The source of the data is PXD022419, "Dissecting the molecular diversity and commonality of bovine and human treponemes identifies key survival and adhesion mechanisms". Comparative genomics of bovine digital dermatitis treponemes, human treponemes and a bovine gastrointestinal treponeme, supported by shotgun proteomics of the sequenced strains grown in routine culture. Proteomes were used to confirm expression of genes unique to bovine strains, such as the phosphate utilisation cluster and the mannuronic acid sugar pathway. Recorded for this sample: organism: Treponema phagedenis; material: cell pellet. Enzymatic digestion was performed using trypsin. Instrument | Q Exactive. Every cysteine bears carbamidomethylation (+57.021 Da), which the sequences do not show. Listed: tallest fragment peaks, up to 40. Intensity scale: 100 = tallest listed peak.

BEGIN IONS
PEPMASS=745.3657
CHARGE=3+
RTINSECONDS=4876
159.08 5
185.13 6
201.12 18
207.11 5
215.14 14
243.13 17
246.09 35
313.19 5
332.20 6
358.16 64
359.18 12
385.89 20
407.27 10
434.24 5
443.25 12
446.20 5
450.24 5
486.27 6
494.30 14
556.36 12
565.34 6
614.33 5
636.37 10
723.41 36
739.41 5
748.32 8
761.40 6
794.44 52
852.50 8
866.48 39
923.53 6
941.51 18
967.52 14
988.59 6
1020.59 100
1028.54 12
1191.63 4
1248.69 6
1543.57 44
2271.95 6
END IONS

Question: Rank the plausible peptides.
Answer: {"MNIFALAESDNSFASAASFIK": 0.99}

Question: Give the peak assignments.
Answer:
246.09 b2
332.20 int. IFA
359.18 b3
407.27 y3
494.30 y4
565.34 y5
636.37 y6
723.41 y7
761.40 b7
794.44 y8
941.51 y9
1028.54 y10
Another precursor seems to contribute: IEDIPALANFFLK (2+, m/z 745.92): b2 243.13, b3 358.16, y6 739.41, y7 852.50, y8 923.53, y9 1020.59, y11 1248.69